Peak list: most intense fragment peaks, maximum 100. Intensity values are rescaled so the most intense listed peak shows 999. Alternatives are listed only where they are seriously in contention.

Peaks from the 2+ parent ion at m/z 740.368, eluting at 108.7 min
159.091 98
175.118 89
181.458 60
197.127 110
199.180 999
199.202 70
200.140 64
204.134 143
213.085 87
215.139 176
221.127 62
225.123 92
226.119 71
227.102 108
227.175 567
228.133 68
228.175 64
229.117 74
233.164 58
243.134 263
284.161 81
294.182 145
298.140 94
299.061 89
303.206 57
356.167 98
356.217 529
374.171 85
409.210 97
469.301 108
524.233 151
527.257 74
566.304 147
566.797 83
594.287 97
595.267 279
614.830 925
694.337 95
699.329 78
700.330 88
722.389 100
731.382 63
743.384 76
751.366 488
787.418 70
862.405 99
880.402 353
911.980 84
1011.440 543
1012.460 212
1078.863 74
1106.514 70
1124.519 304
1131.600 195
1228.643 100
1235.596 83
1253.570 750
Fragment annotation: y2+ +FK (294.18), y3+ +D (409.21), y4+ +D (524.23), y5+ +A (595.27), y6+ +V (694.34), y7+ +G (751.37), y8+ +E (880.40), y9+ +M (1011.44), y10+ +L (1124.52), y11+ +E (1253.57), b2+ +II (227.18), b3+ +E (356.22), b4+ +L (469.30), y8-H2O+ (862.41), y10-H2O+ (1106.51), a2+ (199.18), int(IE-CO) (215.14), int(IE-H2O) (225.12), int(GVA) (228.13), int(IE) (243.13), int(ELM) (374.17)
ID: IIELMEGVADDFK
Estimated confidence: 99%
Close rivals: -
PTMs: none
Theoretical neutral mass: 1478.7327 Da
Explained intensity: 60%
Backbone bonds with an ion: 10 of 12
Precursor neutral mass: 1478.721 Da
Residues the ladder does not order: F12-K13

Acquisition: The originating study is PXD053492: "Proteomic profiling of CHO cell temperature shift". The material is from Cricetulus griseus. The sample: strain: CHO-K1 (monoclonal antibody producing); material: cells; medium: SFM-II; treatment: temperature shift to 31 °C. Proteins were cut into peptides with trypsin. Data were collected with HCD fragmentation on Orbitrap Eclipse.